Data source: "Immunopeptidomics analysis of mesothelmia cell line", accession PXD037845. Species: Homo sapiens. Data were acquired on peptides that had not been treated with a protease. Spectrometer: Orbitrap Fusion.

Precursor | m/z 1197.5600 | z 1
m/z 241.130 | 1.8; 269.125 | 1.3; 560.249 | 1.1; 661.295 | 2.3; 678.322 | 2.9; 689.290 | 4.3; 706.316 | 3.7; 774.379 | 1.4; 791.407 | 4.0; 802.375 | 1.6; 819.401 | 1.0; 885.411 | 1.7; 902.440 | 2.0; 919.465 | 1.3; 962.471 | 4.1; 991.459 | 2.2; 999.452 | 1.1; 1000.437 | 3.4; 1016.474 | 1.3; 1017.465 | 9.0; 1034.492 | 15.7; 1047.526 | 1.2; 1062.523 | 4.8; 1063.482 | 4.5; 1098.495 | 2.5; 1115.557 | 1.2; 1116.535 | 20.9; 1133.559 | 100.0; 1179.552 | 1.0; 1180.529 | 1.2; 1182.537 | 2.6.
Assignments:
- 560.249: b4-NH3
- 678.322: a5
- 689.290: b5-NH3
- 706.316: b5
- 791.407: a6
- 802.375: b6-NH3
- 819.401: b6
- 902.440: b7-CH4SO
- 1016.474: b8-CH4SO
- 1133.559: p-CH4SO
- 1179.552: p-H2O
- 1180.529: p-NH3
Best candidate: REYQELM[Oxidation]NV
Estimated confidence: strong
Modified residues: oxidation on M7
Error: +2.6 ppm
Explained intensity: 60%
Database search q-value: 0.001